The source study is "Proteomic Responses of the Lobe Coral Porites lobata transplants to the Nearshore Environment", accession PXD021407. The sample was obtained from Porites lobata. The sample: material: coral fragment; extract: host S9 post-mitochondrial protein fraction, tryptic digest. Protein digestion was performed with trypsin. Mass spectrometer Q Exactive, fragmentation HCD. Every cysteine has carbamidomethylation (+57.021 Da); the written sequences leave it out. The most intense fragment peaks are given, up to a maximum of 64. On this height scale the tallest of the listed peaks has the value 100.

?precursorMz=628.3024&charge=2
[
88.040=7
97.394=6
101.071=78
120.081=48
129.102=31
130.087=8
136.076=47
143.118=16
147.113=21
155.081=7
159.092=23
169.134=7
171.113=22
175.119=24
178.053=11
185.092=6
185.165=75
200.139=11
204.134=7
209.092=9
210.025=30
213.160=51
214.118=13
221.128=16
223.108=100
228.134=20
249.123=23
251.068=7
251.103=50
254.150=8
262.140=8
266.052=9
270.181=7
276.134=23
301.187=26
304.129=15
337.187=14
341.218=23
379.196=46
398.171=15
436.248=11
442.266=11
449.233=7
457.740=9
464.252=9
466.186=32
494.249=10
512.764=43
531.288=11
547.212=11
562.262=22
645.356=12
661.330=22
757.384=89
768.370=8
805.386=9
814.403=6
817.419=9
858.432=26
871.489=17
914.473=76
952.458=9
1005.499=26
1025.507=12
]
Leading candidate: SYFTPELNER
Certainty: high, 99%
Other possibilities: -
Mods: none; Intensity explained: 34%; Cleavages seen: 5 of 9; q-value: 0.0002; Measured neutral mass: 1254.590 Da; Order not shown by the fragments: S1-Y2, P5-E6, L7-E9
Peak annotations:
- 120.081: F immonium
- 136.076: Y immonium
- 175.119: y1
- 223.108: a2
- 251.103: b2
- 379.196: y6++
- 398.171: b3
- 494.249: y8-H2O++
- 531.288: y4
- 757.384: y6
- 858.432: y7
- 1005.499: y8